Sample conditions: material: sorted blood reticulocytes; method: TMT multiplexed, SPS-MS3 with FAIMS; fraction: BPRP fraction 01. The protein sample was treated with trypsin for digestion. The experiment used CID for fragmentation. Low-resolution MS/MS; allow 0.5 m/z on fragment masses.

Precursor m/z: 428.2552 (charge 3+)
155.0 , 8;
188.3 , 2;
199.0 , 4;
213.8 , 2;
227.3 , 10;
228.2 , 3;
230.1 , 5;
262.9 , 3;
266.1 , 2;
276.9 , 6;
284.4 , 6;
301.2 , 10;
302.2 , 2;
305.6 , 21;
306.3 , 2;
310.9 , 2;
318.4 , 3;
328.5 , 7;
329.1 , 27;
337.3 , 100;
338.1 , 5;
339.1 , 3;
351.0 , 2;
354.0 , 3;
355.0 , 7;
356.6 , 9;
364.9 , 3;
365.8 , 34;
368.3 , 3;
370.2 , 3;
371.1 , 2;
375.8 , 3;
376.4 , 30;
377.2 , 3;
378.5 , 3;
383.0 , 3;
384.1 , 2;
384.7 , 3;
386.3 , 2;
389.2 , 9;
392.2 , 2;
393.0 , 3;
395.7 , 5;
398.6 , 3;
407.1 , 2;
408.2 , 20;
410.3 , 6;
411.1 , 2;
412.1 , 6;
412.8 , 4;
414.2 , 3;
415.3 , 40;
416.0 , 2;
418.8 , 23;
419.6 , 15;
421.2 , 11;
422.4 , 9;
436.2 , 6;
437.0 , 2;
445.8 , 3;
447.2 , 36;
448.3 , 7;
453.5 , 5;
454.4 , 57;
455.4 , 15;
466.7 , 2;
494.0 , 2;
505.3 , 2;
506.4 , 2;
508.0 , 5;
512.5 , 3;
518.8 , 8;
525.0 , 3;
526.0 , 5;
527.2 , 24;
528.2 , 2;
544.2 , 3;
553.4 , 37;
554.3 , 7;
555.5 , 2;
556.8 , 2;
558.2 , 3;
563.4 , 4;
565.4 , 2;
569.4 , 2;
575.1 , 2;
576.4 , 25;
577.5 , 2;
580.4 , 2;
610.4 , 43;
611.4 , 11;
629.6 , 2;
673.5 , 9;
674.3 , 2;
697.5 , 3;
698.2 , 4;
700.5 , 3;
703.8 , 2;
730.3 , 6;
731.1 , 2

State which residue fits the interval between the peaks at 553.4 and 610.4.
Measured gap 57.0 versus residue mass 57.0: a match to glycine (G).

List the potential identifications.
(+229.16)-SHVGPEAK(+229.16) [confident, 99%]

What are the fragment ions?
y4^2 at 337.3; b7^2 or b2 at 454.4; b4 at 610.4; y6^2 at 415.3; b3 at 553.4; y2 at 447.2; y5^2 at 365.8; y1 at 376.4; y3 at 576.4; b6^2 at 418.8; b4^2 at 305.6; b4 isotope at 611.4; y4 at 673.5; b3 isotope at 554.3; y2 isotope at 448.3; y1 isotope at 377.2; y3 isotope at 577.5; y4 isotope at 674.3

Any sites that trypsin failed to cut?
No, none.

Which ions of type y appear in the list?
y1, y2, y3, y4, y5 and y6.